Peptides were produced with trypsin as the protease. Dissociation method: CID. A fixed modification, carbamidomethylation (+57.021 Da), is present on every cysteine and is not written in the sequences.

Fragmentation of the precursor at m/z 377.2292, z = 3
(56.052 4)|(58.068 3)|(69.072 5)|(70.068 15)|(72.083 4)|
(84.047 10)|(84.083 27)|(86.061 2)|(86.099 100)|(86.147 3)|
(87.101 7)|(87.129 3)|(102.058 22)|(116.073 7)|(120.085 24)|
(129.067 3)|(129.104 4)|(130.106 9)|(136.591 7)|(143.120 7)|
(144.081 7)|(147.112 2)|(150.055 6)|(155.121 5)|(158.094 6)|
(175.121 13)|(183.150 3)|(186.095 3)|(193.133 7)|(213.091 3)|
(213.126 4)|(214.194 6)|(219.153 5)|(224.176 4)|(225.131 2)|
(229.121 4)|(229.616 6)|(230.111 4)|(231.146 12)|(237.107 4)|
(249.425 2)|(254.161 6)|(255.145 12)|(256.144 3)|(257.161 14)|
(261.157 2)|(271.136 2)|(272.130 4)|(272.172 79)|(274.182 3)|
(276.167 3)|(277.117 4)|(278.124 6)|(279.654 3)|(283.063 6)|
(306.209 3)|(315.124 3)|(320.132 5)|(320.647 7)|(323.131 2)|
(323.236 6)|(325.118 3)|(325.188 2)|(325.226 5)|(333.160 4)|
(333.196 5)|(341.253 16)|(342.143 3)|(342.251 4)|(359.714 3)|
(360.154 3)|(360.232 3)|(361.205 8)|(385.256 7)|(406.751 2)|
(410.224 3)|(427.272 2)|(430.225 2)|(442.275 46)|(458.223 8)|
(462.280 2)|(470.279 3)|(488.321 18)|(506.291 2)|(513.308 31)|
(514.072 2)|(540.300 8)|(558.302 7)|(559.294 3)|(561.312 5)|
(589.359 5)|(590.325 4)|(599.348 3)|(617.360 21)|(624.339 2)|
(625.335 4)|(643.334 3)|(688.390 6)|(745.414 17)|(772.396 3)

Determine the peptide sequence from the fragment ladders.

The 3+ precursor at m/z 377.2292 corresponds to a neutral mass of 1128.666 Da.

Take water plus a proton (19.018) as the start and read the y series from the C-terminus:
y1 175.121: +156.103 = R
y2 272.172: +97.051 = P
y3 385.256: +113.084 = L/I
y4 442.275: +57.019 = G
y5 513.308: +71.033 = A
From the final y ion to the whole peptide (MH+): 616.37 = an unread stretch

b series, read from the N-terminus, beginning at a proton (1.007):
b 341.253: +340.246 = an unread stretch
b 488.321: +147.068 = F
b 617.360: +129.039 = E
b 688.390: +71.030 = A
b 745.414: +57.024 = G
From the final b ion to the full peptide (MH+, water subtracted): 366.25 = an unread stretch

That gives <gap 340.246>FEAGLPR; these steps do not settle the rest. Leu and Ile weigh the same, so both are written L.

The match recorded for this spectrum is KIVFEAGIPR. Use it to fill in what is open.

340.246 = KIV (calculated 340.247)
The whole peptide comes to 1128.666 Da, against 1128.666 measured.

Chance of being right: 99%
Fragment annotation:
175.121  y1
272.172  y2
136.591  y2 2+
385.256  y3
193.133  y3 2+
442.275  y4
513.308  y5
257.161  y5 2+
341.253  b3
488.321  b4
617.360  b5
688.390  b6
745.414  b7
158.094  y1-NH3
254.161  y2-H2O
255.145  y2-NH3
213.126  y4-NH3 2+
624.339  y6-H2O
625.335  y6-NH3
772.396  y7-NH3
224.176  b2-H2O
599.348  b5-H2O
214.194  a2
129.067  internal-AG
277.117  internal-FE
70.068  immonium P
72.083  immonium V
86.099  immonium L/I
87.101  immonium L/I M+1